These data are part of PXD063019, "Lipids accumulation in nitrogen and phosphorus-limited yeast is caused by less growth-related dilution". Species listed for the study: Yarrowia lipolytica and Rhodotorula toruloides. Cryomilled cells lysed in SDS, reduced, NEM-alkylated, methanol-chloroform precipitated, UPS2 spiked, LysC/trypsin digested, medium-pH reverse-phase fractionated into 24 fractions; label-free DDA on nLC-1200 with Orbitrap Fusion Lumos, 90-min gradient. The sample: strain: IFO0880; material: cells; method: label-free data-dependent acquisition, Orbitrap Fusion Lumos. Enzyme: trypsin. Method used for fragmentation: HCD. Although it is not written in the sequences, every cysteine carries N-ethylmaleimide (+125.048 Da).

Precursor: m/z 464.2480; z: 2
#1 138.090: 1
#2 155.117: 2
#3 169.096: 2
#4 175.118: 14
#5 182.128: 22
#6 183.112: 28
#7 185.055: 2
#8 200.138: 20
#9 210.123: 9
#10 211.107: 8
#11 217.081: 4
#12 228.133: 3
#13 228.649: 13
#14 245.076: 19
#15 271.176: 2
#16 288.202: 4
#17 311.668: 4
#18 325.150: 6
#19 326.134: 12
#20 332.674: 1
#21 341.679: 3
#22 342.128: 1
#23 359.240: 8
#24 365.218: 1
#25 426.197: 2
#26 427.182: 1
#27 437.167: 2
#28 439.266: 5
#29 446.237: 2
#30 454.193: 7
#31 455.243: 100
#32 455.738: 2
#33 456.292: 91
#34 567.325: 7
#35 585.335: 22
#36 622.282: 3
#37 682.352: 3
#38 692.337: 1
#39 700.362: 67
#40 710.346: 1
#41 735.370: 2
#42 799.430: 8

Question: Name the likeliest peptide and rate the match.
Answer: QVDEPAIR
Confidence: 0.99

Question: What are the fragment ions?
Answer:
y1 175.118
y2 288.202
y3 359.240
y4 456.292
y4²⁺ 228.649
y5 585.335
y6 700.362
y7 799.430
b2 228.133
y2-NH3 271.176
y4-NH3 439.266
y5-H2O 567.325
y6-H2O 682.352
y6-H2O²⁺ 341.679
b2-H2O 210.123
b2-NH3 211.107
b3-H2O 325.150
b3-NH3 326.134
b4-H2O 454.193
b6-H2O 622.282
b7-H2O 735.370
a2 200.138
precursor-H2O²⁺ 455.243
precursor-NH3²⁺ 455.738
int PA 169.096
int DE-CO 217.081
int DE 245.076
int DEP 342.128

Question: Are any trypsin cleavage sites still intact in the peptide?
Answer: No missed cleavages.